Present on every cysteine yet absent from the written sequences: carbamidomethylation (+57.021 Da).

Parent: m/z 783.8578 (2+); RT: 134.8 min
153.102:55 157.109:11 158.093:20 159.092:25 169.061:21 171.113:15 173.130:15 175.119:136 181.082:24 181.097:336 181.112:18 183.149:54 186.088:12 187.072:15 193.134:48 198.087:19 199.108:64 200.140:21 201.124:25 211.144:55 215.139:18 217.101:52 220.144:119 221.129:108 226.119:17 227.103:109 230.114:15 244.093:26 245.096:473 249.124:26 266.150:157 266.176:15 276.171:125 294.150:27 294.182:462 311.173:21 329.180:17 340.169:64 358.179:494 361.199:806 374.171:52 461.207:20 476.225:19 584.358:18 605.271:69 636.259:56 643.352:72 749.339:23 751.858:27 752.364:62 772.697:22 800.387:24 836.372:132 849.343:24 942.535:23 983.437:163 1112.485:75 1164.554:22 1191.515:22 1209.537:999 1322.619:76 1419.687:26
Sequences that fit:
  M(ox)PLPEFSICDWR [near certain]
PTMs: oxidation on M1
Elemental formula: C70H103N17O20S2
Cleavages seen: 10 of 11
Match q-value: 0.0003
Observed mass: 1565.701 Da
Explained peaks:
157.109 → y1-H2O
158.093 → y1-NH3
159.092 → immonium W
173.130 → internal SI-CO
175.119 → y1
181.097 → b2-CH4SO
183.149 → internal PL-CO
199.108 → internal PE-CO
201.124 → internal SI
211.144 → internal PL
217.101 → a2
227.103 → internal PE
245.096 → b2
294.182 → b3-CH4SO
340.169 → b3-H2O
358.179 → b3
361.199 → y2
374.171 → internal PEF
461.207 → internal PEFS
476.225 → y3
605.271 → y9(2+)
636.259 → y4
749.339 → y5
751.858 → precursor-CH4SO(2+)
836.372 → y6
983.437 → y7
1112.485 → y8
1209.537 → y9
1322.619 → y10

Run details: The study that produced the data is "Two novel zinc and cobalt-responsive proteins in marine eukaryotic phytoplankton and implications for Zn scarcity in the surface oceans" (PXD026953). The sample: organism: Thalassiosira pseudonana; strain: CCMP1335; material: whole cells; treatment: cobalt added (no zinc); time: log phase; medium: EDTA-buffered trace metal seawater medium. Digestion enzyme: trypsin. Note that the instrument was Q Exactive.